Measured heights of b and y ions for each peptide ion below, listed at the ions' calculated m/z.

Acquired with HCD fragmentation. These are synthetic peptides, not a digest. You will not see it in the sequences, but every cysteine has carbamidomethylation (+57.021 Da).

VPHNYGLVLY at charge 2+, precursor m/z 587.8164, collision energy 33
182.081 999 y(1)
197.128 10 b(2)
295.165 719 y(2)
334.187 100 b(3)
334.661 20 b(6)++
391.203 70 b(7)++
440.737 10 b(8)++
448.230 120 b(4)
611.294 80 b(5)
668.315 130 b(6)
781.399 869 b(7)
880.468 649 b(8)
993.552 80 b(9)

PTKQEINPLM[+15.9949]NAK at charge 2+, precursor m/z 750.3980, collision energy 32
147.113 307 y(1)
199.108 461 b(2)
327.203 538 b(3)
332.193 538 y(3)
455.261 461 b(4)
479.228 384 y(4)
584.304 692 b(5)
651.348 461 y(11)++
689.365 999 y(6)
697.388 461 b(6)
701.872 384 y(12)++
803.408 538 y(7)
811.431 538 b(7)
916.492 692 y(8)
1045.535 615 y(9)
1173.593 538 y(10)

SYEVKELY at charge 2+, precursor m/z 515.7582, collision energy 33
182.081 999 y(1)
251.103 519 b(2)
295.165 90 y(2)
380.145 210 b(3)
479.214 80 b(4)
552.303 390 y(4)
607.309 40 b(5)
651.371 270 y(5)
736.351 200 b(6)
780.414 470 y(6)
849.435 160 b(7)

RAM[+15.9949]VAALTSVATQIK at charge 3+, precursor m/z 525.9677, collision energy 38
147.113 300 y(1)
188.094 50 b(3)++
237.628 20 b(4)++
260.197 160 y(2)
273.147 220 b(5)++
308.665 90 b(6)++
365.207 30 b(7)++
375.181 110 b(3)
388.255 80 y(3)
415.731 50 b(8)++
474.249 280 b(4)
489.303 230 y(4)
544.300 10 b(11)++
545.286 260 b(5)
551.827 10 y(11)++
560.340 519 y(5)
616.324 999 b(6)
659.409 190 y(6)
729.408 270 b(7)
746.441 230 y(7)
830.455 40 b(8)
847.488 130 y(8)
917.487 50 b(9)
960.572 10 y(9)

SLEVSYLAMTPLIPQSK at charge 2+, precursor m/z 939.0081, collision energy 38
201.123 250 b(2)
234.145 140 y(2)
330.166 190 b(3)
362.203 50 y(3)
429.234 40 b(4)
459.256 999 y(4)
516.266 20 b(5)
572.340 50 y(5)
782.477 120 y(7)
863.451 10 b(8)
883.525 30 y(8)
1014.565 20 y(9)
1085.602 30 y(10)

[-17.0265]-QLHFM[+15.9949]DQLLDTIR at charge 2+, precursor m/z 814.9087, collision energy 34
175.119 160 y(1)
288.203 50 y(2)
362.182 999 b(3)
389.251 340 y(3)
504.278 150 y(4)
509.251 250 b(4)
617.362 140 y(5)
656.286 60 b(5)
702.851 130 y(11)++
730.446 120 y(6)
771.313 70 b(6)
858.504 210 y(7)
899.372 60 b(7)
973.531 250 y(8)
1012.456 50 b(8)
1120.567 100 y(9)
1125.540 20 b(9)
1240.567 30 b(10)
1267.635 110 y(10)

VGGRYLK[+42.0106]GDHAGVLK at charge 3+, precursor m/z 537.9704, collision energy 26
147.113 340 y(1)
157.097 20 b(2)
260.197 90 y(2)
312.695 180 y(6)++
398.719 20 y(8)++
408.740 90 b(7)++
416.287 30 y(4)
483.772 60 y(9)++
487.324 90 y(5)
494.764 60 b(9)++
563.294 190 b(10)++
598.812 130 b(11)++
621.846 20 y(11)++
624.383 80 y(6)
627.323 460 b(12)++
646.367 80 b(6)
676.857 999 b(13)++
728.407 140 y(13)++
733.399 859 b(14)++
756.918 959 y(14)++
796.431 190 y(8)
816.473 30 b(7)
988.521 90 b(9)

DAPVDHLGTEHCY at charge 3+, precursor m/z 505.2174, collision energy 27
182.081 58 y(1)
187.071 217 b(2)
342.112 159 y(2)
440.187 29 y(7)++
479.171 43 y(3)
508.716 43 y(8)++
566.230 130 y(9)++
608.213 14 y(4)
615.764 217 y(10)++
664.290 999 y(11)++
709.261 29 y(5)
766.282 159 y(6)
879.367 43 y(7)
1016.425 29 y(8)
1131.452 29 y(9)

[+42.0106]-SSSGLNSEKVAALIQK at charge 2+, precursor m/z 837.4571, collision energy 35
147.113 999 y(1)
217.082 120 b(2)
275.171 819 y(2)
361.135 889 b(4)
388.255 460 y(3)
474.219 360 b(5)
501.340 200 y(4)
572.377 230 y(5)
588.262 160 b(6)
643.414 509 y(6)
675.294 270 b(7)
700.375 220 b(14)++
742.482 190 y(7)
1031.500 330 b(10)
1102.537 190 b(11)
1173.575 220 b(12)
1200.695 230 y(11)